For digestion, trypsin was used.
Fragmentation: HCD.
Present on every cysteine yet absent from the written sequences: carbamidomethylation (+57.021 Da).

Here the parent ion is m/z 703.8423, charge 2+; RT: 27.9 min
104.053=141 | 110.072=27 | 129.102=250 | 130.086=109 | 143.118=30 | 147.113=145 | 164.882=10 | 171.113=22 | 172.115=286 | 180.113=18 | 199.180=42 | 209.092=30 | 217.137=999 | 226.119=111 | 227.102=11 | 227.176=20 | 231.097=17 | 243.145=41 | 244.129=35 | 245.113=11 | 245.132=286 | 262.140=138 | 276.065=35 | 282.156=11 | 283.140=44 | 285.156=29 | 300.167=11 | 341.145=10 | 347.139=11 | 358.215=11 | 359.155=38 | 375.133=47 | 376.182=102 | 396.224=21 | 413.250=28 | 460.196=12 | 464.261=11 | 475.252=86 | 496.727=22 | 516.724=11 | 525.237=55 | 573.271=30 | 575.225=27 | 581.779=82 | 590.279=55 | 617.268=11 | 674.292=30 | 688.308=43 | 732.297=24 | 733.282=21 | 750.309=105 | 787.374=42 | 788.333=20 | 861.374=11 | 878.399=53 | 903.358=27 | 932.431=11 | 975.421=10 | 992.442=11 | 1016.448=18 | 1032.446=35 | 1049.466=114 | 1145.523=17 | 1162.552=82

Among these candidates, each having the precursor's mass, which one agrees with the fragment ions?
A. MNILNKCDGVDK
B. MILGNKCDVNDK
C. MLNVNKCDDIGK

Result: B, MILGNKCDVNDK. b and y ions matched to peaks: 4 for A, 17 for B and 5 for C.

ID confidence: almost certain
Fragment ions:
- 104.05: imm. M
- 129.10: y(1)-H2O
- 130.09: y(1)-NH3
- 143.12: int LG-CO
- 147.11: y(1)
- 171.11: int LG
- 199.18: int IL-CO
- 217.14: a(2)
- 227.18: int IL
- 243.15: int NK
- 244.13: y(2)-H2O
- 245.11: y(2)-NH3
- 245.13: b(2)
- 262.14: y(2)
- 276.07: int CD
- 285.16: int LGN
- 300.17: int GNK
- 358.22: b(3)
- 359.16: y(3)-NH3
- 375.13: int CDV
- 376.18: y(3)
- 413.25: int LGNK
- 460.20: int GNKC
- 475.25: y(4)
- 496.73: y(8)^2
- 516.72: y(9)-NH3^2
- 525.24: y(9)^2
- 573.27: b(10)^2
- 581.78: y(10)^2
- 590.28: y(5)
- 732.30: y(6)-H2O
- 733.28: y(6)-NH3
- 750.31: y(6)
- 861.37: y(7)-NH3
- 878.40: y(7)
- 932.43: b(8)
- 975.42: y(8)-NH3
- 992.44: y(8)
- 1032.45: y(9)-NH3
- 1049.47: y(9)
- 1162.55: y(10)